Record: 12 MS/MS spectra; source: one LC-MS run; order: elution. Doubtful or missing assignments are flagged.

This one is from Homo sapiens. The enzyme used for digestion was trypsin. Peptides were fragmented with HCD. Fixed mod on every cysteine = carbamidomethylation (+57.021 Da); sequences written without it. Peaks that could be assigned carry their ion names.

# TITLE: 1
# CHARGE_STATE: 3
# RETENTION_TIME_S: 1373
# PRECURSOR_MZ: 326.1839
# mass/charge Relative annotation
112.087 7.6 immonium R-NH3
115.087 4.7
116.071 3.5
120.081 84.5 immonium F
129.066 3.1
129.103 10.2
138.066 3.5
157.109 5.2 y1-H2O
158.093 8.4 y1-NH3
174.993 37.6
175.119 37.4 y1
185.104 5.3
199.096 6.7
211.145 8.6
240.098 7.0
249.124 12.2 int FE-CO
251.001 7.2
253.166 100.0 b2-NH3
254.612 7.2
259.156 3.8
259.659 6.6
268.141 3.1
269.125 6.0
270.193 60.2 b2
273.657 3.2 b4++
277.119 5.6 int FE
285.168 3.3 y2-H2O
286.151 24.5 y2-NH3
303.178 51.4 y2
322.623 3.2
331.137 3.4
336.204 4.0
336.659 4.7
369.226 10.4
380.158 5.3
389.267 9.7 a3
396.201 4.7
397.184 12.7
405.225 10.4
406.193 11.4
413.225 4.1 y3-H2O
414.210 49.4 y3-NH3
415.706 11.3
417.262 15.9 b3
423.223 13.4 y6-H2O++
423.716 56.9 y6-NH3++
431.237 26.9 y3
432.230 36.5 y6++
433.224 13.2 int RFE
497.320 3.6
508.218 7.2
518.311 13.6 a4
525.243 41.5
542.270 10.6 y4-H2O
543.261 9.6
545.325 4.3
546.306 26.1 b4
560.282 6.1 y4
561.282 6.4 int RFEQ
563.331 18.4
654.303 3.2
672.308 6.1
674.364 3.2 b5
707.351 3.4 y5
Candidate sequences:
1. LRFEQQR (confidence 99%)
Precursor mass error: +5.0 ppm
Share of listed intensity explained: 70%
Neutral mass: 975.530 Da

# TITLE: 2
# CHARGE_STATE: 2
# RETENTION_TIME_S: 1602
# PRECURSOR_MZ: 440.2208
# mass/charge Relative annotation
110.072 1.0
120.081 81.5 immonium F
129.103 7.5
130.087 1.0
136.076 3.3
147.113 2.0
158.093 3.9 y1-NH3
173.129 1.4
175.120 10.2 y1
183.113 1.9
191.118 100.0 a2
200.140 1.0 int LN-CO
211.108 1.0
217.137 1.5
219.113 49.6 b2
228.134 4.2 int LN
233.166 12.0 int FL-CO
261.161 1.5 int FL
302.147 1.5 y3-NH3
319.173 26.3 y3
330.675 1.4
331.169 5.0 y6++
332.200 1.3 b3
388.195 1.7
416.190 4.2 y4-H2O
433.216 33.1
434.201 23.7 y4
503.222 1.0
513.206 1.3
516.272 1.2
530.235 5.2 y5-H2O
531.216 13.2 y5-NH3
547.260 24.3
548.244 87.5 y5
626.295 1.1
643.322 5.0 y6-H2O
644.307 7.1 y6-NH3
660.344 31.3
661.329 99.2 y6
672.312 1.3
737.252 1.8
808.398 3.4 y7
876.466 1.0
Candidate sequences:
1. AFLNN(+0.98)GSR (confidence 75%)
2. AFLN(+0.98)NGSR (confidence 20%)
Localization is not certain.
Neutral mass: 878.427 Da

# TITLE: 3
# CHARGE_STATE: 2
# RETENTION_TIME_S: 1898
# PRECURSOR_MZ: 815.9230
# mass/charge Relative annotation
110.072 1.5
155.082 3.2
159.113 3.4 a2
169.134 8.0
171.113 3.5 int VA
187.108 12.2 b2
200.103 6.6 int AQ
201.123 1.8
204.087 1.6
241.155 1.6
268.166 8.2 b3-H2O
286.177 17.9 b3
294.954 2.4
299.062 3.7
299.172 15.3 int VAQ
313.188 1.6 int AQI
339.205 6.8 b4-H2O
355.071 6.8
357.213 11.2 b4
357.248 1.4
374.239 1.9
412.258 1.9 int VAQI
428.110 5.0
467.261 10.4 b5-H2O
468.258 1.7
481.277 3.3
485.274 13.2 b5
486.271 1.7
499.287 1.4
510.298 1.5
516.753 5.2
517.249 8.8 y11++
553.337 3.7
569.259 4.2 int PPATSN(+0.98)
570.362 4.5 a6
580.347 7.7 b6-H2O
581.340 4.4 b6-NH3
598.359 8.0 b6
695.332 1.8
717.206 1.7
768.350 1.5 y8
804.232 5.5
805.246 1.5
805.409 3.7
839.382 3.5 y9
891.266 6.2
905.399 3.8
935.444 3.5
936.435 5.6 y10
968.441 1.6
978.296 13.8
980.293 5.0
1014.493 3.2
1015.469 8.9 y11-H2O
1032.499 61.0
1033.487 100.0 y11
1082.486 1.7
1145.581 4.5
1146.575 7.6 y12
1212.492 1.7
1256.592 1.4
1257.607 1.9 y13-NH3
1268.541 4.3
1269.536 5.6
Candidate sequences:
1. SVVAQIPPATSN(+0.98)GSSSK (confidence 99%)
Precursor mass error: +6.4 ppm
Share of listed intensity explained: 60%
Neutral mass: 1629.831 Da

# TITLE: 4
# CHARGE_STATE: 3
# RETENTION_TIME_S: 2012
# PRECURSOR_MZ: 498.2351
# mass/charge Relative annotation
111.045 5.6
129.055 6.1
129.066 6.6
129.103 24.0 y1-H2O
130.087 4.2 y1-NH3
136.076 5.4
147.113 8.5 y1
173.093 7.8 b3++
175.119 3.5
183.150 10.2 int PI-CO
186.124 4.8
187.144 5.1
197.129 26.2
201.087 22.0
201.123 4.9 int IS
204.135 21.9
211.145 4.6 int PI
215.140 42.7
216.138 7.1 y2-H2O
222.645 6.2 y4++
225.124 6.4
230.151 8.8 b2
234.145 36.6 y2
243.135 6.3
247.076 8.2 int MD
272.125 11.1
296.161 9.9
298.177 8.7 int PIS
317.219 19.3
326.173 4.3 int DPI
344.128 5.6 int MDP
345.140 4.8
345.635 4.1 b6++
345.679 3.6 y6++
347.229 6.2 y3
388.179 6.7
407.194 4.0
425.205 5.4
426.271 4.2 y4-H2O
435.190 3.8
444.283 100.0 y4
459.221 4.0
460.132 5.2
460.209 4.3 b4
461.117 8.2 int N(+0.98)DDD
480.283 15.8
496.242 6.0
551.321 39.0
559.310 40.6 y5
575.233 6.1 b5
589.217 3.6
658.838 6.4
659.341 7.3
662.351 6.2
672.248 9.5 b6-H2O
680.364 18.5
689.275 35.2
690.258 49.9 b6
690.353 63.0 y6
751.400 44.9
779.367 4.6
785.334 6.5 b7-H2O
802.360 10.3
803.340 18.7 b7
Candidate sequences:
1. TKN(+0.98)DDDIMDPISK (confidence 99%)
Precursor mass error: +4.8 ppm
Share of listed intensity explained: 52%
Neutral mass: 1491.683 Da

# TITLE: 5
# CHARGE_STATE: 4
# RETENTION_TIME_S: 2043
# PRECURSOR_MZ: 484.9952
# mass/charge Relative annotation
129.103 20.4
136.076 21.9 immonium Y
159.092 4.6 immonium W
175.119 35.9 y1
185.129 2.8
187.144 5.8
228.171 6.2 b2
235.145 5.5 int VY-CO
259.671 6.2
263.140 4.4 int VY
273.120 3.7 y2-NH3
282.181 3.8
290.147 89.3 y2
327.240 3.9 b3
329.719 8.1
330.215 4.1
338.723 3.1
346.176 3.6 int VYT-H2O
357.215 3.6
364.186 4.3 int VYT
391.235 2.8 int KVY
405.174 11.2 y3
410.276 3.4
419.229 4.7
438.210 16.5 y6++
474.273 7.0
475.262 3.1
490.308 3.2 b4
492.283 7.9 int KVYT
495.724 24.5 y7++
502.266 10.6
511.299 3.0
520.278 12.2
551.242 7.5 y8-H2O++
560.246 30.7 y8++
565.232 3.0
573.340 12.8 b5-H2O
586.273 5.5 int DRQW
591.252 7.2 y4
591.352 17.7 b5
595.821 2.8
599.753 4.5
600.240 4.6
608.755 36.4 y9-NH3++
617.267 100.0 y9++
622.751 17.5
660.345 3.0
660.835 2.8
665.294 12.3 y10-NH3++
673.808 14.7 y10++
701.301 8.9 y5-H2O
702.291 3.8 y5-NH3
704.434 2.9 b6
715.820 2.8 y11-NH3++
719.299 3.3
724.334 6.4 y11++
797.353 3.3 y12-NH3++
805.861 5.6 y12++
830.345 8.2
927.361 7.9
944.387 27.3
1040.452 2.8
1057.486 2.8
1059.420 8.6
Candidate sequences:
1. VKVYTLNEDRQWDDR (confidence 99%)
Precursor mass error: +4.0 ppm
Share of listed intensity explained: 72%
Neutral mass: 1935.952 Da

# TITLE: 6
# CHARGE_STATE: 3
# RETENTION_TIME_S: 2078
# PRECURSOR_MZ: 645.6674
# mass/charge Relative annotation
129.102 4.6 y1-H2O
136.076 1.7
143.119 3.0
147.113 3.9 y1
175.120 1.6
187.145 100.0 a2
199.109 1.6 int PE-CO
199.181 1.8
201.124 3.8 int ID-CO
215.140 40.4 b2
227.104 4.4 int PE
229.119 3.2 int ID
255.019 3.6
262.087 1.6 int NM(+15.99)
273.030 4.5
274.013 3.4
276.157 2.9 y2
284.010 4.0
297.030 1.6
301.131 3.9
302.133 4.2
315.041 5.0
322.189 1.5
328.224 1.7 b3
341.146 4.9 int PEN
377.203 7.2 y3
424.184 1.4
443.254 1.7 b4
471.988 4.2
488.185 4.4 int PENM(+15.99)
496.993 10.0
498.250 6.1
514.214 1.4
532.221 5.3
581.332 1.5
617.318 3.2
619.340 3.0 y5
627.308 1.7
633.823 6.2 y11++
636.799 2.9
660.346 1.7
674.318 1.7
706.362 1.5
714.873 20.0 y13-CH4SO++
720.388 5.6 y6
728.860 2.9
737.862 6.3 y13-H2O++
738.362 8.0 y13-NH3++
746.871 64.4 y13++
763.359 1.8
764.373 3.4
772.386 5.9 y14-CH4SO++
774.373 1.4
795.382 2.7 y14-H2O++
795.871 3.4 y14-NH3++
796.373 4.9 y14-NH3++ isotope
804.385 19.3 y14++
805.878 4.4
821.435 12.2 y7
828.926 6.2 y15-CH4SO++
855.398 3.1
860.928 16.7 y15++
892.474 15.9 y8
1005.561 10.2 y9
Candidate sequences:
1. TLIDPENM(+15.99)LATTNKTEK (confidence 99%)
Precursor mass error: +7.1 ppm
Share of listed intensity explained: 80%
Neutral mass: 1933.980 Da

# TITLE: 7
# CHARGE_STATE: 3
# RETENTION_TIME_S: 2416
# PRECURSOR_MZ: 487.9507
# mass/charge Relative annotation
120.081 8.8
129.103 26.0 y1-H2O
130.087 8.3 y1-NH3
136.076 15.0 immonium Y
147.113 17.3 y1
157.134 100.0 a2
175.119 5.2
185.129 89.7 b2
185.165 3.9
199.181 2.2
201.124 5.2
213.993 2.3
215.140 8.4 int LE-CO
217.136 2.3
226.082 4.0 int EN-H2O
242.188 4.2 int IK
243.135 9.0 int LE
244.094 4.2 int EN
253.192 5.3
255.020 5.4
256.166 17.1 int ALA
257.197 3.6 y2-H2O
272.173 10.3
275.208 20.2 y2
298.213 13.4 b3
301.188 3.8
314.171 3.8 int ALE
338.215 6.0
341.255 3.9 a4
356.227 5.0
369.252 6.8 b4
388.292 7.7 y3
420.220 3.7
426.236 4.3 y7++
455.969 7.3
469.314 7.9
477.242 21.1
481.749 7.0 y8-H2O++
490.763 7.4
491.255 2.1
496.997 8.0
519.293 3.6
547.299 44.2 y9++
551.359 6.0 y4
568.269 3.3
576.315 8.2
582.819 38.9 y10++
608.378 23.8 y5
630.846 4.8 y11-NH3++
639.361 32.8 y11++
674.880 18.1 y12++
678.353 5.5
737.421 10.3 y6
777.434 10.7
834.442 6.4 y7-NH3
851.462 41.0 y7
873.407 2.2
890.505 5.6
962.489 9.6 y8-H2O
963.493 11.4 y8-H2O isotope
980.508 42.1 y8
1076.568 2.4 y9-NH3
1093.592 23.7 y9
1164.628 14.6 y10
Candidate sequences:
1. LALALENEGYIKK (confidence 99%)
Precursor mass error: +4.4 ppm
Share of listed intensity explained: 81%
Neutral mass: 1460.830 Da

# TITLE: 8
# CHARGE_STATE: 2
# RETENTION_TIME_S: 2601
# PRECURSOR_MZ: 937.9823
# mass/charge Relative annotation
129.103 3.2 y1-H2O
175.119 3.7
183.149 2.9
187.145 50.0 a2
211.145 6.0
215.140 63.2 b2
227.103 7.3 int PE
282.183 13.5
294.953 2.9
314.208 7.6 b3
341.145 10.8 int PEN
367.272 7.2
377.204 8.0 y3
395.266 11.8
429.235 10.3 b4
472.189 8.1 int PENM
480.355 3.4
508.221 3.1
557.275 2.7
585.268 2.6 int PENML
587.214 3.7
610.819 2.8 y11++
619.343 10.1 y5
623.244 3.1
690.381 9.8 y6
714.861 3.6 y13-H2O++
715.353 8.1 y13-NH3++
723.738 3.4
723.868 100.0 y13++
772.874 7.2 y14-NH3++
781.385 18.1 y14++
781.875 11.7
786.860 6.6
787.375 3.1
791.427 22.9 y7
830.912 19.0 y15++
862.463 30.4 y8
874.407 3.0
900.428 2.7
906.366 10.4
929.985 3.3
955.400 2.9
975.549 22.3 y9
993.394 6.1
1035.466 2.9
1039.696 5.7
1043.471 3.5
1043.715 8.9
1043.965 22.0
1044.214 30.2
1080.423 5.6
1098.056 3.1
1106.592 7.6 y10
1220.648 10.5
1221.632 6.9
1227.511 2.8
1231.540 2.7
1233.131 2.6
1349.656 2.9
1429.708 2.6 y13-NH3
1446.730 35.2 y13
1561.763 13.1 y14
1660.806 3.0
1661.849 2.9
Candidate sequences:
1. TLVDPENMLATANKTEK (confidence 99%)
Precursor mass error: +2.4 ppm
Share of listed intensity explained: 67%
Neutral mass: 1873.950 Da

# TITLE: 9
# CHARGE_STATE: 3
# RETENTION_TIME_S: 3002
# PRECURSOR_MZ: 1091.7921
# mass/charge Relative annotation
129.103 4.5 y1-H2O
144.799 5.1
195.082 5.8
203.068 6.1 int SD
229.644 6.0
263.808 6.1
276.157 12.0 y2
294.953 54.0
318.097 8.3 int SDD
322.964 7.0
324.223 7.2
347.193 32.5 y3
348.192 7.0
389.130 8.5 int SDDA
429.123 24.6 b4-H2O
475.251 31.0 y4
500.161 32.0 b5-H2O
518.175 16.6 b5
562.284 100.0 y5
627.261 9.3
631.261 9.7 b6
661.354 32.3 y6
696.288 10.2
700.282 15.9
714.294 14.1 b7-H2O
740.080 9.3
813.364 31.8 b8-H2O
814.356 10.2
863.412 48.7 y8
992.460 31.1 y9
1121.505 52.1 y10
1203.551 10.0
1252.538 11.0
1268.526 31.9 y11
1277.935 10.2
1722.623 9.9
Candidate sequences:
1. ESDDALTVNEETSEENNQM(+15.99)EESDVSQAEK (confidence 90%)
Precursor mass error: +8.4 ppm
Share of listed intensity explained: 73%
Neutral mass: 3272.354 Da

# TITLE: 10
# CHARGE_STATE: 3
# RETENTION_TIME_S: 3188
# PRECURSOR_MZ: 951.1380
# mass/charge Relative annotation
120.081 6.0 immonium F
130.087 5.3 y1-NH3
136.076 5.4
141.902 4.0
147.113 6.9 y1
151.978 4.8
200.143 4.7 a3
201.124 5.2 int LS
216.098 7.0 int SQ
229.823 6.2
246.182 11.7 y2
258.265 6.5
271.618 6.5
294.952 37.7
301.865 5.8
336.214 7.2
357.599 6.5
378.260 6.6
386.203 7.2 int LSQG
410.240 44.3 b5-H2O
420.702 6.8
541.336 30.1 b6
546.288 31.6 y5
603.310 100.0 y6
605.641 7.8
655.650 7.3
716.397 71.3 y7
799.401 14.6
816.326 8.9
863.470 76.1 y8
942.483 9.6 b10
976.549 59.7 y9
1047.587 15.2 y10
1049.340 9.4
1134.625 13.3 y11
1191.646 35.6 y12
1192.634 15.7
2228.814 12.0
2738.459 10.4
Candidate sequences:
1. GGLSLLSQGESEESSAQGSALFLGGNEVK (confidence 90%)
Precursor mass error: +1.4 ppm
Share of listed intensity explained: 74%
Neutral mass: 2850.392 Da

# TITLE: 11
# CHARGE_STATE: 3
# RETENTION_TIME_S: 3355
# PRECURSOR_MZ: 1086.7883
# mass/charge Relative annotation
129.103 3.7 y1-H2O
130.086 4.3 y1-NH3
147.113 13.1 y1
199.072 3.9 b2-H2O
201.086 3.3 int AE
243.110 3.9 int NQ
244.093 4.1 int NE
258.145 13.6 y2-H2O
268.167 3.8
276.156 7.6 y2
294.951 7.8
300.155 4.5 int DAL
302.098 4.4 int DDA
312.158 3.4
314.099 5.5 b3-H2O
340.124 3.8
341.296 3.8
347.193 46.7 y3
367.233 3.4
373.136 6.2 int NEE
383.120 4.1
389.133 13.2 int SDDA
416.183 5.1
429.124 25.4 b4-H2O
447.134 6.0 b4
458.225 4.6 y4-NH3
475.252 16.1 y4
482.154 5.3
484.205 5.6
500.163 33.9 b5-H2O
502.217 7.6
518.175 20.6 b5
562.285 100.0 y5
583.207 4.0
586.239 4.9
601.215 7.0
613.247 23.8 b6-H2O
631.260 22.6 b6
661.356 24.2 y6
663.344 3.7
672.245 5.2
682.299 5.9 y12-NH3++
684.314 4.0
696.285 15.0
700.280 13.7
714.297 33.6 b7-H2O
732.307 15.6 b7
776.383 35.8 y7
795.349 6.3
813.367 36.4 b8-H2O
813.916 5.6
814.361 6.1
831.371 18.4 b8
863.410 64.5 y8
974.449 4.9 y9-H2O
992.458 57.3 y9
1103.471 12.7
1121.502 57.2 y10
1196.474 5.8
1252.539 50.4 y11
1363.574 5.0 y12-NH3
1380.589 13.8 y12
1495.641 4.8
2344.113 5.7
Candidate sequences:
1. ESDDALTVNEETSEENNQMEESDVSQAEK isolated at M+1 (confidence 55%)
2. ESDDALTVNEETSEENN(+0.98)QMEESDVSQAEK (confidence 25%)
A deamidated peptide is hard to tell from a heavier isotope of the unmodified one.
Neutral mass: 3257.343 Da (M+1 peak)

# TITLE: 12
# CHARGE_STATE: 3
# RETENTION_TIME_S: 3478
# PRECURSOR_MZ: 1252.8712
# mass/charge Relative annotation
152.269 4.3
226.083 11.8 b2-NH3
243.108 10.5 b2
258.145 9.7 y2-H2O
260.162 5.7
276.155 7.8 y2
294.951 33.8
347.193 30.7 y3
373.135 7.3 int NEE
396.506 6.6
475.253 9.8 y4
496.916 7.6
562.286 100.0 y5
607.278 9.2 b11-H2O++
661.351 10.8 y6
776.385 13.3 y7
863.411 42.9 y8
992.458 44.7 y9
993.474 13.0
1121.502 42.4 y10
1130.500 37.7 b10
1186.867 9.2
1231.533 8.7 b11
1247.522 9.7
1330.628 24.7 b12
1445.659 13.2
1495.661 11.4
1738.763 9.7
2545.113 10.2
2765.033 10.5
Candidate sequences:
1. NQEKESDDALTVNEETSEENNQMEESDVSQAEK (confidence 90%)
Precursor mass error: +5.5 ppm
Share of listed intensity explained: 74%
Neutral mass: 3755.592 Da